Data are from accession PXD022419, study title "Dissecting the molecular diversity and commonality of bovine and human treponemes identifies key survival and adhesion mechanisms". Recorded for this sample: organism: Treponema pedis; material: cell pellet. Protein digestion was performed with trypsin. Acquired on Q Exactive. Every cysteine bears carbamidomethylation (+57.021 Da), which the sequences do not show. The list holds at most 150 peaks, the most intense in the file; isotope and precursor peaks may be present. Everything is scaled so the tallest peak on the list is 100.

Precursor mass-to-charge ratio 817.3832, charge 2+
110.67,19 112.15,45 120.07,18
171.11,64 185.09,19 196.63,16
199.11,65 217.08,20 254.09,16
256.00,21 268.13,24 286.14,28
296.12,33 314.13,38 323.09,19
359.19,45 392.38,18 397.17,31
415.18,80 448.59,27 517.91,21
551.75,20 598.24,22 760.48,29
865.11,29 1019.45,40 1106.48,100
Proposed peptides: {"TPSEISTETASGNPDK": 0.90}
Theoretical neutral mass: 1632.7479 Da
Matched intensity: 54%
Backbone bonds with an ion: 5 of 15
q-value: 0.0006
Measured neutral mass: 1632.752 Da
Order not fixed by the main ion series: T1-P2, I5-S6, T7-N13, P14-K16
Peak identities:
- y3, 359.19
- y10, 1019.45
- b2, 199.11
- b3, 286.14
- b4, 415.18
- b3-H2O, 268.13
- b4-H2O, 397.17
- a2, 171.11
- internal-PS, 185.09
- internal-SE, 217.08
- internal-PSE-H2O, 296.12
- internal-PSE, 314.13